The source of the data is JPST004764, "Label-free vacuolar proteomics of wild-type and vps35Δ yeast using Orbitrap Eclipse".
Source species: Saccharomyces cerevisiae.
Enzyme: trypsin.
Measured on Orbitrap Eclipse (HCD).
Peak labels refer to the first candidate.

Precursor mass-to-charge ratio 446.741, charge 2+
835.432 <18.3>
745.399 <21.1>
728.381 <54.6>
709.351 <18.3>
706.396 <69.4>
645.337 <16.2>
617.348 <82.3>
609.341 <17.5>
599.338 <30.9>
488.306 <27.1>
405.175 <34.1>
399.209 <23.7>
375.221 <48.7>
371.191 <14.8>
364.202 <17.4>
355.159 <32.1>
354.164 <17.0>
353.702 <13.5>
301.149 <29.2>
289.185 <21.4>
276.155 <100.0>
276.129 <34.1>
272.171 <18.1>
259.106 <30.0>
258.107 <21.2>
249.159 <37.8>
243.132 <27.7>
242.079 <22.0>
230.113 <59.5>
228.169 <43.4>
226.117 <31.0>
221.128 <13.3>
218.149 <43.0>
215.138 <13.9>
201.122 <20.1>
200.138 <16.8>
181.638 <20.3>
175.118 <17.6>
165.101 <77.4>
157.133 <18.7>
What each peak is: [(276.155, "y2"), (617.348, "y5"), (728.381, "y6-NH3"), (375.221, "y3"), (405.175, "b3"), (599.338, "y5-H2O"), (259.106, "b2-NH3"), (488.306, "y4"), (745.399, "y6"), (364.202, "y6-H2O++"), (371.191, "internal QEI")]
Matches:
1. FQEIVKE, probability 99%
Modifications: none | Molecular formula: C41H65N9O13 | Theoretical neutral mass: 891.4702 Da | Backbone bonds with an ion: 5 of 6 | From protein: Elongation factor 1-alpha (TEF1, P02994) | Species: Saccharomyces cerevisiae | Cleavage: one end was not made by the enzyme | Order not shown by the fragments: K6-E7